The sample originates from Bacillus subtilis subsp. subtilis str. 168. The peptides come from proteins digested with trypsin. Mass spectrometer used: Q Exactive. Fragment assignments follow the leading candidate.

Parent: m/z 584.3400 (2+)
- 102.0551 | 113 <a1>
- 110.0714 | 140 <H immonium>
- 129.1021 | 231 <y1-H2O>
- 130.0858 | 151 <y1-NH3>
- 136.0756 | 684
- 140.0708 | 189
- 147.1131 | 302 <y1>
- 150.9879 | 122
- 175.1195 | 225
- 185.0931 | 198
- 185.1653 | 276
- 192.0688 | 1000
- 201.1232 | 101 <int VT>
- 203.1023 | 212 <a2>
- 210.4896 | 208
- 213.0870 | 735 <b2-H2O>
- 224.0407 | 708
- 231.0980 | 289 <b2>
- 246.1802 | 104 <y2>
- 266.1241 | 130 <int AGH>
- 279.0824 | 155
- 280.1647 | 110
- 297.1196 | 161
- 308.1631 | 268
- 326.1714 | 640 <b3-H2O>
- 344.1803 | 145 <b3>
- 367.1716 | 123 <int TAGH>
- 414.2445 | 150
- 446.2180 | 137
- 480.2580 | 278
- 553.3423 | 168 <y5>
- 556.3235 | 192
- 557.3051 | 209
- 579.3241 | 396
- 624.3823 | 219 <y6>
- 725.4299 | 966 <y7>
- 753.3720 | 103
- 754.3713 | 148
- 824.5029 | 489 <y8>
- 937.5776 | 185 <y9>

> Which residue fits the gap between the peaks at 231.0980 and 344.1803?
Gap 113.0823: leucine or isoleucine (L/I), residue mass 113.0841.

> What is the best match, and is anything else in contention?
ETLVTAGHIVK
Certainty: near certain
Alternatives: none